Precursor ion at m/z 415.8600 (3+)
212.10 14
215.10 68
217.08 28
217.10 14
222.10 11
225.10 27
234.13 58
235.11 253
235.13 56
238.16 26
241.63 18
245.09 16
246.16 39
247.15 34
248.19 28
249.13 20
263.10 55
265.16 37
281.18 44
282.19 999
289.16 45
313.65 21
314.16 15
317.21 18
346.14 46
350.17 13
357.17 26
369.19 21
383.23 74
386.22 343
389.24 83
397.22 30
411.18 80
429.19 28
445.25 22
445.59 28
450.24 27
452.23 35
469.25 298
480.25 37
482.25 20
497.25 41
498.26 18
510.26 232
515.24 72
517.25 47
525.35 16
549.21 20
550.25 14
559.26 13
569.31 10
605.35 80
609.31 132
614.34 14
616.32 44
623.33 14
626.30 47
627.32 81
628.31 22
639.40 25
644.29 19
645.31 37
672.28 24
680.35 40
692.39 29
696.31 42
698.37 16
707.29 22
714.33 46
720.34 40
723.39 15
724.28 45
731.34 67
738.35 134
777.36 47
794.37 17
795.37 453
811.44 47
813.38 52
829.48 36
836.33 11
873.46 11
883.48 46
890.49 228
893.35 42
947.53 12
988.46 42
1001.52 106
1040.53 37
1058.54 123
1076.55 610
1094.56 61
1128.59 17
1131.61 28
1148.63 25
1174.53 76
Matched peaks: y_2 +TR[Label:13C(6)] (282.19) | y_3 +D (397.22) | y_4 +T (498.26) | y_7 +T[Phospho]R[Label:13C(6)]F (988.46) | y_8^2+ +E (559.26) | y_9 +G (1174.53) | y_2-17 (265.16) | y_4-18 (480.25) | y_5-18 (627.32) | y_5-17 (628.31) | y_7-98 (890.49) | y_8-98^2+ (510.26) | y_8-18^2+ (550.25) | y_9-98 (1076.55)
Top candidate: AGET[Phospho]R[Label:13C(6)]FTDTR[Label:13C(6)] [0.55] / AGETR[Label:13C(6)]FT[Phospho]DTR[Label:13C(6)] [0.40]
Same sequence; the site is what is uncertain.
Protein match: Elongation factor 2 (EEF2, P13639)
Position in protein: 51-60
Species: Homo sapiens
Neutral mass: 1244.558 Da

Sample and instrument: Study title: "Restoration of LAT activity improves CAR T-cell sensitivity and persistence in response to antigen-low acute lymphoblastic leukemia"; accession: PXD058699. The sample is from Homo sapiens. Protease used: trypsin. The measurements were made on Q Exactive HF-X. Where isotope peaks gave a fragment's charge, it was converted to its singly charged m/z.